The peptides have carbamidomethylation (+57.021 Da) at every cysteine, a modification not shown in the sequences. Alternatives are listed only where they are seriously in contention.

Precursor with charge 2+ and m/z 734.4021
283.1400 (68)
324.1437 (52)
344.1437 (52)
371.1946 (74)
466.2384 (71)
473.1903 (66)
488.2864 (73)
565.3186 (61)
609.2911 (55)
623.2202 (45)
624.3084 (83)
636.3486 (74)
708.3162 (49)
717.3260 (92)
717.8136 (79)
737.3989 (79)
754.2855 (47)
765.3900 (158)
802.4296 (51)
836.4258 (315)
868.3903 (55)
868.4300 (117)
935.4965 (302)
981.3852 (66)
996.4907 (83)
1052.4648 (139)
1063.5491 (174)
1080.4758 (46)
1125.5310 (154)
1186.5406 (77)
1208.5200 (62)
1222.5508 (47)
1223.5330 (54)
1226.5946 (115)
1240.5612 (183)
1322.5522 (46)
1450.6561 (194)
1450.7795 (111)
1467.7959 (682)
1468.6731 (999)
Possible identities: {"KLYQVAEAVYQR": "secure"}
PTMs: none | Chemical formula: C67H106N18O19 | Share of listed intensity explained: 38% | Backbone bonds with an ion: 8 of 11 | Source protein: Izumo sperm-egg fusion protein 4 (Izumo4, D3Z690) | Stretches of unproven order: K1-L2, Y10-R12
Peak annotations:
- 1467.80: prec
- 836.43: y_7
- 935.50: y_8
- 1063.55: y_9
- 765.39: y_6
- 1226.59: y_10
- 371.19: int VAEA
- 636.35: y_5
- 466.24: y_3
- 565.32: y_4

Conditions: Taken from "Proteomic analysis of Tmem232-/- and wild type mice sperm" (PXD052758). Species sampled: Mus musculus. The sample: material: sperm from caudal epididymis; time: 8 weeks old; multiplexed genotypes: Tmem232 knockout and wild type. Digest: trypsin. Spectrometer: timsTOF Pro. These are deconvoluted peaks, so an ion of higher charge, the precursor included, can appear at its 1+ m/z.